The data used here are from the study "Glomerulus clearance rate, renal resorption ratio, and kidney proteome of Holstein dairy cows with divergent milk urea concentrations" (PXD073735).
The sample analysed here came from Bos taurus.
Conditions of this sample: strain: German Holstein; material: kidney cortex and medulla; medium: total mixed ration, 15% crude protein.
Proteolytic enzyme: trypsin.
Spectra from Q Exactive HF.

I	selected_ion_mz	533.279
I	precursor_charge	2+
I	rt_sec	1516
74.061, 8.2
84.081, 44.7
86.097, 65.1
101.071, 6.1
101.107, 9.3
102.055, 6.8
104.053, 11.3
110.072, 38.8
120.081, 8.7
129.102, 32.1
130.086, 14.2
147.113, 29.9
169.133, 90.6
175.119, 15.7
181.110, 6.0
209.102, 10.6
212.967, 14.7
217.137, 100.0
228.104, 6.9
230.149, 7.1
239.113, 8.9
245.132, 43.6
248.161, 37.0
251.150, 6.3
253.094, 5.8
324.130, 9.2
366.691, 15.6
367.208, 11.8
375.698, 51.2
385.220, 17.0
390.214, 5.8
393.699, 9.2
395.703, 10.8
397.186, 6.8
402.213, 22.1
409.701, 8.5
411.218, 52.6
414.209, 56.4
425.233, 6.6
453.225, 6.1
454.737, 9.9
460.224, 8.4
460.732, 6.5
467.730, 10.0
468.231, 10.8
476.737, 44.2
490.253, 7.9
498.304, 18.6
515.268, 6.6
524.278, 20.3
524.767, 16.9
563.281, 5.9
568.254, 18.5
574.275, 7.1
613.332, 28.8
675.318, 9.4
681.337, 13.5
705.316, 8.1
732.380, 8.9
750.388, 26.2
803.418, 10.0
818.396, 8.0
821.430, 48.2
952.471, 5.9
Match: LMAHDIHTK (prob. 99%)
Mods: none
Elemental formula: C46H76N14O13S
Calculated mass: 1064.5437 Da
Intensity explained: 77%
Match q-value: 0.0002
From protein: N-acetyltaurine hydrolase (PTER, A6QLJ8)
Organism: Bos taurus
Stretches of unproven order: none
Peaks accounted for: immonium T 74.061; immonium K-17 84.081; immonium L/I 86.097; immonium K 101.107; immonium M 104.053; immonium H 110.072; y1-18 129.102; y1-17 130.086; y1 147.113; internal AH-28 181.110; internal AH 209.102; a2 217.137; y2-18 230.149; internal HT 239.113; b2 245.132; y2 248.161; internal IH 251.150; internal HD 253.094; internal AHD 324.130; y6-18^2 366.691; y3-18 367.208; y6^2 375.698; y3 385.220; y7-18^2 402.213; b7^2 409.701; y7^2 411.218; a4 425.233; b4 453.225; b8^2 460.224; y8-18^2 467.730; y8-18^2 M+1 468.231; y8^2 476.737; y4 498.304; p-18^2 524.278; p-17^2 524.767; b5 568.254; y5 613.332; b6 681.337; y6-18 732.380; y6 750.388; y7-18 803.418; b7 818.396; y7 821.430; y8 952.471